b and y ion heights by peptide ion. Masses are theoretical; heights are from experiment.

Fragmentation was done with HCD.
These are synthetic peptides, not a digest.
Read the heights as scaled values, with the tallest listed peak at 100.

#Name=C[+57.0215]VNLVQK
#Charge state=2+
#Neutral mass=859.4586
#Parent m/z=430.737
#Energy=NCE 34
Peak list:
1. 147.113(55.4) y1
2. 244.166(4.5) y4++
3. 260.106(48.7) b2
4. 275.171(76.1) y2
5. 374.149(76.3) b3
6. 374.240(63.7) y3
7. 487.233(34.2) b4
8. 487.324(30.4) y4
9. 586.302(3.4) b5
10. 601.367(100.0) y5
11. 700.435(21.5) y6
$$$$

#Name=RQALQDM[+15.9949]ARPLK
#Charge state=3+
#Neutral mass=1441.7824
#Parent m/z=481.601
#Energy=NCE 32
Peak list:
1. 147.113(37.8) y1
2. 178.606(4.3) b3++
3. 235.148(10.0) b4++
4. 260.197(4.2) y2
5. 285.167(14.4) b2
6. 292.698(2.3) y5++
7. 299.177(6.7) b5++
8. 356.204(79.8) b3
9. 356.690(6.0) b6++
10. 357.250(11.3) y3
11. 366.215(11.8) y6++
12. 423.729(7.0) y7++
13. 430.208(2.2) b7++
14. 469.288(100.0) b4
15. 487.758(2.2) y8++
16. 513.351(9.9) y4
17. 543.777(28.2) b9++
18. 584.388(31.9) y5
19. 592.304(7.4) b10++
20. 597.347(22.1) b5
21. 643.848(0.9) y11++
22. 648.846(48.9) b11++
23. 712.374(44.1) b6
24. 731.423(12.5) y6
25. 846.450(23.1) y7
26. 859.409(1.9) b7
27. 930.446(1.3) b8
28. 974.509(4.8) y8
$$$$

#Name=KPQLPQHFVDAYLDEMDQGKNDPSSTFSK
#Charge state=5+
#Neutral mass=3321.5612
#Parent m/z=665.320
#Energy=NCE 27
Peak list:
1. 147.113(7.7) y1
2. 226.155(4.5) b2
3. 234.145(8.2) y2
4. 377.193(15.6) y7++
5. 381.213(6.2) y3
6. 415.238(4.8) b7++
7. 467.298(3.4) b4
8. 482.261(5.5) y4
9. 488.772(9.2) b8++
10. 538.306(10.3) b9++
11. 569.293(15.4) y5
12. 584.286(16.0) y11++
13. 595.819(28.3) b10++
14. 631.338(100.0) b11++
15. 638.314(6.9) b16+++
16. 648.315(21.9) y12++
17. 656.325(23.4) y6
18. 705.828(46.5) y13++
19. 712.870(94.5) b12++
20. 753.378(35.5) y7
21. 769.412(22.2) b13++
22. 771.349(27.2) y14++
23. 826.925(34.0) b14++
24. 835.870(13.2) y15++
25. 857.404(9.8) b22+++
26. 891.446(32.0) b15++
27. 893.383(32.2) y16++
28. 949.925(4.2) y17++
29. 982.448(3.9) y9
$$$$

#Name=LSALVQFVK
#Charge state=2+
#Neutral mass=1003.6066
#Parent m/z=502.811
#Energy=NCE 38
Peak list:
1. 147.113(100.0) y1
2. 201.123(80.8) b2
3. 246.181(29.3) y2
4. 261.158(18.9) y4++
5. 272.160(30.3) b3
6. 393.250(57.8) y3
7. 521.308(26.6) y4
8. 620.377(43.4) y5
9. 733.461(25.2) y6
10. 804.498(56.2) y7
11. 891.530(41.5) y8
$$$$

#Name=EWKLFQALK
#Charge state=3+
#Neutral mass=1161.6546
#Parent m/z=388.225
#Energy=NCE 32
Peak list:
1. 147.113(100.0) y1
2. 166.121(1.4) y3++
3. 230.150(0.6) y4++
4. 260.197(47.4) y2
5. 303.684(1.4) y5++
6. 316.129(0.9) b2
7. 331.234(57.3) y3
8. 424.274(7.2) y7++
9. 444.224(6.6) b3
10. 459.293(21.0) y4
11. 517.313(3.0) y8++
12. 557.308(5.6) b4
13. 606.361(16.1) y5
14. 719.445(12.0) y6
15. 847.540(2.5) y7
$$$$

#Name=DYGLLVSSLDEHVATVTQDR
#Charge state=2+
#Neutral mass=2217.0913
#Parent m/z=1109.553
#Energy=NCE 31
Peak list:
1. 175.119(24.2) y1
2. 279.098(15.6) b2
3. 290.146(5.4) y2
4. 336.119(100.0) b3
5. 418.204(7.5) y3
6. 449.203(72.6) b4
7. 519.252(33.5) y4
8. 562.287(48.0) b5
9. 618.321(15.0) y5
10. 661.356(17.9) b6
11. 692.347(2.1) y12++
12. 719.368(28.4) y6
13. 735.863(6.3) y13++
14. 748.388(3.9) b7
15. 779.379(20.9) y14++
16. 790.405(62.1) y7
17. 828.913(16.5) y15++
18. 885.455(11.9) y16++
19. 889.474(27.1) y8
20. 941.997(4.4) y17++
21. 948.504(2.0) b9
22. 970.508(9.9) y18++
23. 1022.497(2.0) b19++
24. 1026.533(31.6) y9
25. 1052.039(6.3) y19++
26. 1063.531(2.5) b10
27. 1155.575(29.7) y10
28. 1270.602(32.1) y11
29. 1329.632(10.0) b12
30. 1383.686(20.1) y12
31. 1428.701(9.3) b13
32. 1470.718(27.2) y13
33. 1499.738(3.9) b14
34. 1557.750(77.3) y14
35. 1600.785(2.3) b15
36. 1656.819(35.0) y15
37. 1699.854(3.0) b16
38. 1769.903(12.4) y16
$$$$

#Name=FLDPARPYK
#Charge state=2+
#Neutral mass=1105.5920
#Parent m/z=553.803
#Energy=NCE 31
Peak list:
1. 147.113(3.5) y1
2. 261.160(19.3) b2
3. 310.176(0.7) y2
4. 317.687(0.2) y5++
5. 366.214(28.3) y6++
6. 376.187(15.1) b3
7. 407.229(4.4) y3
8. 423.727(10.1) y7++
9. 480.269(4.7) y8++
10. 544.277(0.3) b5
11. 563.330(1.6) y4
12. 634.367(4.6) y5
13. 700.378(3.0) b6
14. 731.420(100.0) y6
15. 846.447(51.1) y7
16. 959.531(7.0) y8
$$$$